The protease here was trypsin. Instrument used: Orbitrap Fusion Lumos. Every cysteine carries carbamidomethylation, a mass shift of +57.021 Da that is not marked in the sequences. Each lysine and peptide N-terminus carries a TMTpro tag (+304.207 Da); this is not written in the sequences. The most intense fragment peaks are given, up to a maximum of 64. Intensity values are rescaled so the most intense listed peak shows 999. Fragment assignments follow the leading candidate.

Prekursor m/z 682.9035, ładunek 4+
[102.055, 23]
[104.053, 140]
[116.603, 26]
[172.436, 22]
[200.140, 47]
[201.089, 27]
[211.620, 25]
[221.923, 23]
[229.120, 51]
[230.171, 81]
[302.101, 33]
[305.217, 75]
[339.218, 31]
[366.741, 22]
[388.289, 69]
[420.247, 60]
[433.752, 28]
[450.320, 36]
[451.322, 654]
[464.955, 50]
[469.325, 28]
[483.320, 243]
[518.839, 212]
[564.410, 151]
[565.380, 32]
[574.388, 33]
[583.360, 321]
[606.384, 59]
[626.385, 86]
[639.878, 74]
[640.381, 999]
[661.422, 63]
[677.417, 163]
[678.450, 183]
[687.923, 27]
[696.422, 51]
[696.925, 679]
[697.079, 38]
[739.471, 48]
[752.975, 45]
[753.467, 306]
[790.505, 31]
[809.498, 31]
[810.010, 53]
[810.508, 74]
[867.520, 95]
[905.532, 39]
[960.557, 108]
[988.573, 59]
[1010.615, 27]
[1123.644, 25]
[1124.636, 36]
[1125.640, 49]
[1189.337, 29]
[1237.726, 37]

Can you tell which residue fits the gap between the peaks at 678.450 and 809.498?
Difference 131.048, in line with methionine (M) (residue mass 131.040).

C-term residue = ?
The residue is lysine (K).

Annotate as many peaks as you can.
640.38	b6^2
696.93	b7^2
451.32	y1
583.36	b5^2
753.47	b8^2
483.32	b3^2
518.84	b4^2
678.45	y3
564.41	y2
104.05	imm(M)
960.56	b12^2
867.52	b10^2
305.22	intact tag
810.51	b9^2 isotope
661.42	y3-NH3
420.25	b1
810.01	b9^2
229.12	LD internal
302.10	DAD internal
809.50	y4
201.09	AE internal
687.92	b7-H2O^2
102.06	imm(E)

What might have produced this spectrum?
DLKAENLLLDADMNIK
Confidence: confident, 99%

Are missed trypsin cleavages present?
The peptide has 1, after K3.

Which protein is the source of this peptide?
Serine/threonine-protein kinase MARK1 (Mark1, Q8VHJ5), residues 182 to 197 (not unique: other genes encoding it, 2).

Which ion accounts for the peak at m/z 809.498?
Peak m/z 809.498 -> y4: the last 4 residues (MNIK), charge 1+.

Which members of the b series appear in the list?
b1, b3, b4, b5, b6, b7, b8, b9, b10 and b12.